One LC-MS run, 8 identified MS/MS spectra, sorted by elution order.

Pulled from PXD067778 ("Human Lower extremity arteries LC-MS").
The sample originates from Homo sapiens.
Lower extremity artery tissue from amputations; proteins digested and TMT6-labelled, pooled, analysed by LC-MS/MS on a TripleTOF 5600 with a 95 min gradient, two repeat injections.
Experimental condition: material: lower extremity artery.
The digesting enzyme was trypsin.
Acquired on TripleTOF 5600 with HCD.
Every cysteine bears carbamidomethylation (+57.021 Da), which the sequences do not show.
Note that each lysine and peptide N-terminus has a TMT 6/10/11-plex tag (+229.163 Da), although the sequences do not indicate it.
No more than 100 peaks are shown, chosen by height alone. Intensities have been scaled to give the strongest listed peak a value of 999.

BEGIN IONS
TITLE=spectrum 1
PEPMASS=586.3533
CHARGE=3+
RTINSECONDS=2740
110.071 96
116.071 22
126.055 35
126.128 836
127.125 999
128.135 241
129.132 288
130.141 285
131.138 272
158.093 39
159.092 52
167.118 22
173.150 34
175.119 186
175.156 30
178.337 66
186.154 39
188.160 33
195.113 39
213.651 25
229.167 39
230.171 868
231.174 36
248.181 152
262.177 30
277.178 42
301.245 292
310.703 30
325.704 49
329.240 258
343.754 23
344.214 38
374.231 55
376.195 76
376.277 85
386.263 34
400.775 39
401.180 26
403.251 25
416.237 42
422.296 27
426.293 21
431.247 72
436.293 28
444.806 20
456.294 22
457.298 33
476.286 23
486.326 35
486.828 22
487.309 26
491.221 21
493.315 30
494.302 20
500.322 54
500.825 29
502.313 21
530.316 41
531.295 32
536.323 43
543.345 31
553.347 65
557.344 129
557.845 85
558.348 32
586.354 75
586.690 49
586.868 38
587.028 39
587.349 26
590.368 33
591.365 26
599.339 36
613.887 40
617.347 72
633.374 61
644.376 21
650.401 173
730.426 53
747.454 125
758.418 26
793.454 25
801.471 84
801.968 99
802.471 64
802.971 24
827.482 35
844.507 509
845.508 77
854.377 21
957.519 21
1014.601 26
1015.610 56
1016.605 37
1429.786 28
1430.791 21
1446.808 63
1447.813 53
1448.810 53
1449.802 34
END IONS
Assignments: 175.119 [y(1)] | 531.295 [y(4)] | 644.376 [y(5)] | 758.418 [y(6)] | 957.519 [y(8)] | 329.240 [b(1)] | 343.754 [b(2)(2+)] | 400.775 [b(3)(2+)] | 436.293 [b(4)(2+)] | 500.322 [b(5)(2+)] | 557.344 [b(6)(2+)] | 613.887 [b(7)(2+)] | 158.093 [y(1)-NH3] | 401.180 [y(3)-NH3] | 301.245 [a(1)] | 586.354 [prec(3+)] | 543.345 [internal KNA] | 230.171 [intact tag] | 126.128 [reporter] | 127.125 [reporter] | 128.135 [reporter] | 129.132 [reporter] | 130.141 [reporter] | 131.138 [reporter] | 231.174 [intact tag iso1] | 500.825 [b(5)(2+) iso1] | 557.845 [b(6)(2+) iso1] | 558.348 [b(6)(2+) iso2] | 586.690 [prec(3+) iso1] | 587.028 [prec(3+) iso2]
Candidates, best first:
- VKNAQNLLNER [very high]
Elemental formula: C70[13C]8H135N21[15N]2O22
Precursor error: +1.1 ppm
Intensity explained: 59%
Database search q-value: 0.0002
Probably co-isolated: VPPPPPIAR (2+), giving 426.293 [b(2)] | 456.294 [y(4)] | 553.347 [y(5)] | 650.401 [y(6)] | 747.454 [y(7)] | 844.507 [y(8)]

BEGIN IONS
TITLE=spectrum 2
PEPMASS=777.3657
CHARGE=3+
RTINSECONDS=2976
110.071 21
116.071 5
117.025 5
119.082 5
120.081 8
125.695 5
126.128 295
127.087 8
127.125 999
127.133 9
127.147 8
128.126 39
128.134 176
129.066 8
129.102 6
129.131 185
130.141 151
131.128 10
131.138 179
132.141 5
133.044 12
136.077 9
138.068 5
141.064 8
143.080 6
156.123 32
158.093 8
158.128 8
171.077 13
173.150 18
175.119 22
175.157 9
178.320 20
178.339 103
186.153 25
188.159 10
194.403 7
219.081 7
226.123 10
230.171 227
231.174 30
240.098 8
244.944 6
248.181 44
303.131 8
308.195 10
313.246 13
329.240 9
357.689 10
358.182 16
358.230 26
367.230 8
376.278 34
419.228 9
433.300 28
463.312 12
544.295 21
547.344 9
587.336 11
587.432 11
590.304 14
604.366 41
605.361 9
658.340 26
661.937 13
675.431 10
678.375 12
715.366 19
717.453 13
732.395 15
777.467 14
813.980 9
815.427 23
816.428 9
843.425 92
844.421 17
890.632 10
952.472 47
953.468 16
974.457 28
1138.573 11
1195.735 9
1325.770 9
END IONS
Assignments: 376.278 [y(1)] | 433.300 [y(2)] | 547.344 [y(3)] | 604.366 [y(4)] | 717.453 [y(5)] | 1138.573 [y(8)] | 358.230 [b(1)] | 544.295 [b(3)] | 658.340 [b(4)] | 715.366 [b(5)] | 843.425 [b(6)] | 974.457 [b(7)] | 587.336 [y(4)-NH3] | 815.427 [a(6)] | 133.044 [imm(C(cam))] | 230.171 [intact tag] | 126.128 [reporter] | 127.125 [reporter] | 127.133 [reporter] | 128.126 [reporter] | 128.134 [reporter] | 129.131 [reporter] | 130.141 [reporter] | 131.138 [reporter] | 132.141 [reporter iso1] | 231.174 [intact tag iso1] | 816.428 [a(6) iso1] | 844.421 [b(6) iso1]
Candidates, best first:
- QGENGQMMSCTCLGNGK [very high]
Elemental formula: C86[13C]8H158N26[15N]2O32S4
Precursor error: +2.7 ppm
Intensity explained: 78%
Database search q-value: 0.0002

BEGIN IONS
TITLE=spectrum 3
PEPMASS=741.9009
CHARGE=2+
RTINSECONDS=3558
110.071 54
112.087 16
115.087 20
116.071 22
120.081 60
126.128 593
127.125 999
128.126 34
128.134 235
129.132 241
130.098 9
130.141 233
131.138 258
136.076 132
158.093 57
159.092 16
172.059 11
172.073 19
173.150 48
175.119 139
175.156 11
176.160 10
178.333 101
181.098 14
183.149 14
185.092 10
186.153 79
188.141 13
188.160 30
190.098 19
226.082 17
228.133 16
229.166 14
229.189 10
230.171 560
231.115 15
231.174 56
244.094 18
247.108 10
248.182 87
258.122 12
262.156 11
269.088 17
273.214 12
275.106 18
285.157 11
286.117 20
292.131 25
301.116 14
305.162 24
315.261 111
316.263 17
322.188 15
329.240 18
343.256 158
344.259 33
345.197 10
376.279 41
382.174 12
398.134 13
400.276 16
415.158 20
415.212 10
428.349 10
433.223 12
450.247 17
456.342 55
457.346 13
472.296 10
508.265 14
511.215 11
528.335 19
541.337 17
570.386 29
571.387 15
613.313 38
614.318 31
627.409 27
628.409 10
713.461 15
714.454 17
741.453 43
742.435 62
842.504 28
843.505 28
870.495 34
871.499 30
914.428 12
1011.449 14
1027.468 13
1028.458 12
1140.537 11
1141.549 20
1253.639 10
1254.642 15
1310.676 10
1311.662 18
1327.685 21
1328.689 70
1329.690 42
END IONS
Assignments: 175.119 [y(1)] | 322.188 [y(2)] | 450.247 [y(3)] | 613.313 [y(4)] | 1027.468 [y(8)] | 1140.537 [y(9)] | 343.256 [b(1)] | 456.342 [b(2)] | 570.386 [b(3)] | 627.409 [b(4)] | 870.495 [b(6)] | 158.093 [y(1)-NH3] | 305.162 [y(2)-NH3] | 433.223 [y(3)-NH3] | 315.261 [a(1)] | 428.349 [a(2)] | 842.504 [a(6)] | 285.157 [internal ING] | 286.117 [internal NGN] | 301.116 [internal GNE] | 415.158 [internal NGNE] | 112.087 [imm(R-NH3)] | 120.081 [imm(F)] | 136.076 [imm(Y)] | 230.171 [intact tag] | 126.128 [reporter] | 127.125 [reporter] | 128.126 [reporter] | 128.134 [reporter] | 129.132 [reporter] | 130.141 [reporter] | 131.138 [reporter] | 231.174 [intact tag iso1] | 316.263 [a(1) iso1] | 344.259 [b(1) iso1] | 457.346 [b(2) iso1] | 571.387 [b(3) iso1] | 614.318 [y(4) iso1] | 628.409 [b(4) iso1] | 843.505 [a(6) iso1] | 871.499 [b(6) iso1]
Candidates, best first:
- LINGNEYQFR [very high]
Elemental formula: C64[13C]4H104N17[15N]O19
Precursor error: +2.9 ppm
Intensity explained: 77%
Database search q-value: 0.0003

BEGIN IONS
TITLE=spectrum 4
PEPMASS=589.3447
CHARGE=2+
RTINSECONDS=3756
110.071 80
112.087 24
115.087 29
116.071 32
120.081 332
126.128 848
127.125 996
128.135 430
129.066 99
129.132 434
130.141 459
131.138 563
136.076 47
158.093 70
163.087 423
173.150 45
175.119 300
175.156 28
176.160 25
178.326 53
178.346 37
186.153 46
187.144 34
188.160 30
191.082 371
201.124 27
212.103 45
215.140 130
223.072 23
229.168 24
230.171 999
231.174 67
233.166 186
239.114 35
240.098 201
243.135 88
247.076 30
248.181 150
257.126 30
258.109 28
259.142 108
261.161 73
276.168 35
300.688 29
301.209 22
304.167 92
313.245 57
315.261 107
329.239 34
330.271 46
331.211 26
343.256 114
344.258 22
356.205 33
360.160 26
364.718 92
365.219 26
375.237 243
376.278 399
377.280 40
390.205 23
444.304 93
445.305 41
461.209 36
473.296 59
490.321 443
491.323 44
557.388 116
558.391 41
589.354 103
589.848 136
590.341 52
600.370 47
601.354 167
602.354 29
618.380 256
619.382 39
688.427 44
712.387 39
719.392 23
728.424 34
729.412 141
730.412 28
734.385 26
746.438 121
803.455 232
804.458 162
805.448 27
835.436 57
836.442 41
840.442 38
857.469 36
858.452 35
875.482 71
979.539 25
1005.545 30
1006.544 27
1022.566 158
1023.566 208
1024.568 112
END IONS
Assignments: 175.119 [y(1)] | 276.168 [y(2)] | 375.237 [y(3)] | 734.385 [y(6)] | 835.436 [y(7)] | 343.256 [b(1)] | 444.304 [b(2)] | 557.388 [b(3)] | 688.427 [b(4)] | 803.455 [b(5)] | 158.093 [y(1)-NH3] | 259.142 [y(2)-NH3] | 315.261 [a(1)] | 112.087 [imm(R-NH3)] | 230.171 [intact tag] | 126.128 [reporter] | 127.125 [reporter] | 128.135 [reporter] | 129.132 [reporter] | 130.141 [reporter] | 131.138 [reporter] | 231.174 [intact tag iso1] | 344.258 [b(1) iso1] | 445.305 [b(2) iso1] | 558.391 [b(3) iso1] | 804.458 [b(5) iso1] | 836.442 [y(7) iso1]
Candidates, best first:
- ITLMDVTR [very high]
Elemental formula: C48[13C]4H93N12[15N]O15S
Precursor error: +0.8 ppm
Intensity explained: 51%
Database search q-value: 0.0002

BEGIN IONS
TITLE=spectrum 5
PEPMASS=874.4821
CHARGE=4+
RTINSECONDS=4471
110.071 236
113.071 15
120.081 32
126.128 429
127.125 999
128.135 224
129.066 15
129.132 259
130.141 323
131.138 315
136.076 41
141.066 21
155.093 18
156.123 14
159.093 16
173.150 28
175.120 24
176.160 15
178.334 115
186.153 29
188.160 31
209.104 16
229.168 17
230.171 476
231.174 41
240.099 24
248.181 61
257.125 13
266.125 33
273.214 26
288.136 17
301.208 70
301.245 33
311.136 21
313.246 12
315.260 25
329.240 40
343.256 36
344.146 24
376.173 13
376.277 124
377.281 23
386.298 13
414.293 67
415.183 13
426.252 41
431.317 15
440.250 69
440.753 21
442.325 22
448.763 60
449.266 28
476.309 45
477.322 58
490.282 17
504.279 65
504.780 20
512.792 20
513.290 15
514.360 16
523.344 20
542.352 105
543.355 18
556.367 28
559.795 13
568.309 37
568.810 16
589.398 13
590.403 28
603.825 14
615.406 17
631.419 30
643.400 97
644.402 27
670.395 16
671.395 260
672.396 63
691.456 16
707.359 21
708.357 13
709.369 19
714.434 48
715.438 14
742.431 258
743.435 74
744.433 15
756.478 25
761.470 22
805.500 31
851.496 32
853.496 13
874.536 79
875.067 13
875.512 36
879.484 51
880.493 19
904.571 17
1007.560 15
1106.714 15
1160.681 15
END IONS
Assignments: 376.277 [y(1)] | 301.208 [b(1)] | 414.293 [b(2)] | 542.352 [b(3)] | 671.395 [b(4)] | 742.431 [b(5)] | 879.484 [b(6)] | 440.250 [b(6)(2+)] | 504.279 [b(7)(2+)] | 568.309 [b(8)(2+)] | 603.825 [b(9)(2+)] | 559.795 [b(8)-NH3(2+)] | 709.369 [b(11)-NH3(2+)] | 273.214 [a(1)] | 386.298 [a(2)] | 514.360 [a(3)] | 643.400 [a(4)] | 714.434 [a(5)] | 851.496 [a(6)] | 344.146 [internal LDD] | 415.183 [internal ALDD] | 110.071 [imm(H)] | 230.171 [intact tag] | 126.128 [reporter] | 127.125 [reporter] | 128.135 [reporter] | 129.132 [reporter] | 130.141 [reporter] | 131.138 [reporter] | 231.174 [intact tag iso1] | 377.281 [y(1) iso1] | 440.753 [b(6)(2+) iso1] | 504.780 [b(7)(2+) iso1] | 543.355 [b(3) iso1] | 568.810 [b(8)(2+) iso1] | 644.402 [a(4) iso1] | 672.396 [b(4) iso1] | 715.438 [a(5) iso1] | 743.435 [b(5) iso1] | 744.433 [b(5) iso2] | 880.493 [b(6) iso1]
Candidates, best first:
- ALQEAHQQALDDLQAEEDKVNSLNK [high]
Elemental formula: C141[13C]12H251N38[15N]3O51
Precursor error: +10.6 ppm
Intensity explained: 76%
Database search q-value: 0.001

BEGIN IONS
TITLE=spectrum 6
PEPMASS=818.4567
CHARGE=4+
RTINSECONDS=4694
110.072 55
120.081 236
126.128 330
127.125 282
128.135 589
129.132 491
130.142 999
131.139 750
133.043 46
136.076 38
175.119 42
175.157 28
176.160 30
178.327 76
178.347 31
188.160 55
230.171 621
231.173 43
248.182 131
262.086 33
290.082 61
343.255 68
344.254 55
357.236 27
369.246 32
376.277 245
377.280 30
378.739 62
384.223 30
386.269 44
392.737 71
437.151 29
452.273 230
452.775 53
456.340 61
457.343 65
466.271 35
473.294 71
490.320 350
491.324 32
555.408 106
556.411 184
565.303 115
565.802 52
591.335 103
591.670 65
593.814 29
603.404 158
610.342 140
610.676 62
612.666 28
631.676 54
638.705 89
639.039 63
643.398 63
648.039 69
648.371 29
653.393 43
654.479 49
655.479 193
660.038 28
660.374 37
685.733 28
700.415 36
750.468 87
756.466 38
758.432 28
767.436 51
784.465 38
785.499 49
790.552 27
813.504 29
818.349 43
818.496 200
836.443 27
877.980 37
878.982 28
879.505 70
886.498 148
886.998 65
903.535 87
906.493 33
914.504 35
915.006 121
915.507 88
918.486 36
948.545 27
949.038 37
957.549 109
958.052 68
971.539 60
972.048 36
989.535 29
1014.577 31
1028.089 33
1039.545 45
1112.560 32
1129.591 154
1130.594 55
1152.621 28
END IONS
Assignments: 376.277 [y(1)] | 490.320 [y(2)] | 603.404 [y(3)] | 750.468 [y(4)] | 879.505 [y(5)] | 1039.545 [y(6)] | 1152.621 [y(7)] | 386.269 [b(1)] | 784.465 [b(5)] | 392.737 [b(5)(2+)] | 466.271 [b(6)(2+)] | 918.486 [b(12)(2+)] | 612.666 [b(12)(3+)] | 631.676 [b(13)(3+)] | 473.294 [y(2)-NH3] | 653.393 [b(4)-NH3] | 767.436 [b(5)-NH3] | 384.223 [b(5)-NH3(2+)] | 914.504 [b(6)-NH3] | 1129.591 [b(8)-CH4SO] | 756.466 [a(5)] | 437.151 [internal CEF] | 643.398 [internal DGLK] | 120.081 [imm(F)] | 133.043 [imm(C(cam))] | 230.171 [intact tag] | 126.128 [reporter] | 127.125 [reporter] | 128.135 [reporter] | 129.132 [reporter] | 130.142 [reporter] | 131.139 [reporter] | 231.173 [intact tag iso1] | 377.280 [y(1) iso1] | 491.324 [y(2) iso1] | 1130.594 [b(8)-CH4SO iso1]
Candidates, best first:
- RIGNNFM[Oxidation]DGLKDGIILCEFINK [very high]
Elemental formula: C137[13C]12H243N34[15N]3O40S2
Precursor error: +3.2 ppm
Intensity explained: 60%
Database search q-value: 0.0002

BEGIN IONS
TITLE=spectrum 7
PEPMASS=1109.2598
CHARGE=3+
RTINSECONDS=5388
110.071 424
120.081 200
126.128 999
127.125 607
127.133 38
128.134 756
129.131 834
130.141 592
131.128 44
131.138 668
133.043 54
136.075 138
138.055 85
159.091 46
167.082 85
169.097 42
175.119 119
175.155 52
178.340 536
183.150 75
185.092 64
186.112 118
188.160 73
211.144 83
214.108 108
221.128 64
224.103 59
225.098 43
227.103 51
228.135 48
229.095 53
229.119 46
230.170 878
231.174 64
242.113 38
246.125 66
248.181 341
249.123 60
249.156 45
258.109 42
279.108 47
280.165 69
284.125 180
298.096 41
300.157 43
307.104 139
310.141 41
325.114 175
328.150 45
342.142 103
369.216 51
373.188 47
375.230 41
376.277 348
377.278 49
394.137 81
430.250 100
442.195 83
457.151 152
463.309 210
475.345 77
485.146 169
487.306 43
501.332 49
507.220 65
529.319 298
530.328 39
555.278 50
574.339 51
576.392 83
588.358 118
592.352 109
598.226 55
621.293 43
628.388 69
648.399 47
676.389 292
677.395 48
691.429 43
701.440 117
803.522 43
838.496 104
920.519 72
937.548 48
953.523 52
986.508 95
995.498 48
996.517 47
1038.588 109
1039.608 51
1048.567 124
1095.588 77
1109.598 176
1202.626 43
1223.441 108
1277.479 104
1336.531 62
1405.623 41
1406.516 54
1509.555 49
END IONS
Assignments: 376.277 [y(1)] | 475.345 [y(2)] | 576.392 [y(3)] | 803.522 [y(5)] | 430.250 [b(2)] | 529.319 [b(3)] | 676.389 [b(4)] | 1048.567 [b(7)] | 120.081 [imm(F)] | 133.043 [imm(C(cam))] | 230.170 [intact tag] | 126.128 [reporter] | 127.125 [reporter] | 127.133 [reporter] | 128.134 [reporter] | 129.131 [reporter] | 130.141 [reporter] | 131.138 [reporter] | 231.174 [intact tag iso1] | 377.278 [y(1) iso1] | 677.395 [b(4) iso1]
Candidates, best first:
- EAVFPFQPGSVAEVCITFDQANLTVK [high]
Elemental formula: C146[13C]8H239N33[15N]2O44S
Precursor error: +3.2 ppm
Intensity explained: 51%
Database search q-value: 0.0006

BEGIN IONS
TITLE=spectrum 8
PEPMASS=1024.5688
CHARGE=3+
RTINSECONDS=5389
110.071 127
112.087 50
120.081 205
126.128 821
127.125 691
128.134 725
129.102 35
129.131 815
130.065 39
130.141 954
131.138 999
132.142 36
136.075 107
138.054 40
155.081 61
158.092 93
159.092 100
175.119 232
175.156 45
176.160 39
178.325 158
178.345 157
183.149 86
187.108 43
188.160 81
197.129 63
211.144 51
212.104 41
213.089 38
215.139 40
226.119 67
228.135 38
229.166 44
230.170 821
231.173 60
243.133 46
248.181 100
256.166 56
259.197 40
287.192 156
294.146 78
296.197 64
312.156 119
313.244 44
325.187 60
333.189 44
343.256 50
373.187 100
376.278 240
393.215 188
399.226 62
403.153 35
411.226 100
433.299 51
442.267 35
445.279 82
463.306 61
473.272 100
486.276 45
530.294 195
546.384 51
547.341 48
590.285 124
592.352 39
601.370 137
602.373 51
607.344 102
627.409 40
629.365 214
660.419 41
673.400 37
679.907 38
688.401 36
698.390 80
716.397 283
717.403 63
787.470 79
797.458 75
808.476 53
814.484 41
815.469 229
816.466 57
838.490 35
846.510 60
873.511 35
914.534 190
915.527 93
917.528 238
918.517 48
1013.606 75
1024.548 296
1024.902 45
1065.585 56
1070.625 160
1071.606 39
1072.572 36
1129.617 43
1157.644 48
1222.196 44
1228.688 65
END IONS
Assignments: 175.119 [y(1)] | 333.189 [y(3)] | 673.400 [y(6)] | 917.528 [y(8)] | 679.907 [y(12)(2+)] | 287.192 [b(1)] | 473.272 [b(2)] | 530.294 [b(3)] | 629.365 [b(4)] | 716.397 [b(5)] | 815.469 [b(6)] | 914.534 [b(7)] | 1013.606 [b(8)] | 1070.625 [b(9)] | 158.092 [y(1)-NH3] | 1157.644 [y(10)-NH3] | 1228.688 [y(11)-NH3] | 698.390 [b(5)-H2O] | 797.458 [b(6)-H2O] | 259.197 [a(1)] | 445.279 [a(2)] | 601.370 [a(4)] | 688.401 [a(5)] | 787.470 [a(6)] | 228.135 [internal GVA] | 256.166 [internal VVG] | 373.187 [internal PFQ] | 442.267 [internal QLVT] | 486.276 [internal PFQL] | 112.087 [imm(R-NH3)] | 120.081 [imm(F)] | 159.092 [imm(W)] | 230.170 [intact tag] | 126.128 [reporter] | 127.125 [reporter] | 128.134 [reporter] | 129.131 [reporter] | 130.141 [reporter] | 131.138 [reporter] | 132.142 [reporter iso1] | 231.173 [intact tag iso1] | 602.373 [a(4) iso1] | 717.403 [b(5) iso1] | 816.466 [b(6) iso1]
Candidates, best first:
- GWGVSVVVGVAASGEEIATRPFQLVTGR [very high]
Elemental formula: C135[13C]4H224N37[15N]O40
Precursor error: +2.6 ppm
Intensity explained: 71%
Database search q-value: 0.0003